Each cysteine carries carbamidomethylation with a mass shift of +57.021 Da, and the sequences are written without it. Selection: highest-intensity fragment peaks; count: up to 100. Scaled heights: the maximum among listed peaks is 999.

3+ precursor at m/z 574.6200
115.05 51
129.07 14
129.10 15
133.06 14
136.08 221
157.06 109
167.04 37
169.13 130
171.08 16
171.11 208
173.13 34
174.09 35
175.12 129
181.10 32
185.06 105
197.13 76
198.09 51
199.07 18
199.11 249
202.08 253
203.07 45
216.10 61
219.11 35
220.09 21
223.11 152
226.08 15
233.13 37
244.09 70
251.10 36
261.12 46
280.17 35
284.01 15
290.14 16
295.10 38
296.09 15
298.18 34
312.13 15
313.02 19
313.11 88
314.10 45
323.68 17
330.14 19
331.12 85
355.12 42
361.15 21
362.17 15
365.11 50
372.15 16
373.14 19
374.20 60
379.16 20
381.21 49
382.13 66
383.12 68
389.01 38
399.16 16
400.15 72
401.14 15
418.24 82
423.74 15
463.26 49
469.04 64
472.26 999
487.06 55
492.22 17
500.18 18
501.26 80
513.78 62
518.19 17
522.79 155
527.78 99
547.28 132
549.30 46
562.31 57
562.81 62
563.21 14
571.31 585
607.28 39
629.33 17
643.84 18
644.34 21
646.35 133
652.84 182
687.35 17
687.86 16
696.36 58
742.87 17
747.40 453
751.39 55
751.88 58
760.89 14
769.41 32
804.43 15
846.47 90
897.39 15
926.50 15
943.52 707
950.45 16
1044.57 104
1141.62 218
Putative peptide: SNQSYPTPVTVEKDR picked at isotope +1
Estimated confidence: 0.60
Not ruled out: SNQ(deam)SYPTPVTVEKDR, 0.25
From protein: RCC1 and BTB domain-containing protein 2 (RCBTB2, O95199)
Residues: 295-309
Protein's organism: Homo sapiens
Observed mass: 1720.838 Da (M+1 peak)
Marked peaks, assuming the first: 175.12 [y1]; 290.14 [y2]; 418.24 [y3]; 547.28 [y4]; 646.35 [y5]; 323.68 [y5++]; 747.40 [y6]; 374.20 [y6++]; 846.47 [y7]; 423.74 [y7++]; 943.52 [y8]; 472.26 [y8++]; 1044.57 [y9]; 522.79 [y9++]; 1141.62 [y10]; 571.31 [y10++]; 652.84 [y11++]; 696.36 [y12++]; 202.08 [b2]; 330.14 [b3]; 463.26 [y8-H2O++]; 513.78 [y9-H2O++]; 562.31 [y10-H2O++]; 643.84 [y11-H2O++]; 687.35 [y12-H2O++]; 751.39 [y13-H2O++]; 751.88 [y13-NH3++]; 185.06 [b2-NH3]; 312.13 [b3-H2O]; 313.11 [b3-NH3]; 399.16 [b4-H2O]; 400.15 [b4-NH3]; 563.21 [b5-NH3]; 174.09 [a2]; 169.13 [internal PV-CO]; 171.11 [internal PT-CO]; 181.10 [internal PT-H2O]; 197.13 [internal PV]; 198.09 [internal QS-H2O]; 199.11 [internal PT]; 216.10 [internal QS]; 223.11 [internal SY-CO]; 233.13 [internal YP-CO]; 251.10 [internal SY]; 261.12 [internal YP]; 280.17 [internal TPV-H2O]; 298.18 [internal TPV]; 361.15 [internal QSY-H2O]; 362.17 [internal YPT]; 379.16 [internal QSY]; 136.08 [immonium Y]; 562.81 [y10-H2O++ 13C]; 644.34 [y11-H2O++ 13C]

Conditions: The sample was obtained from Homo sapiens. Digestion protease: trypsin. Note that fragmentation was by HCD.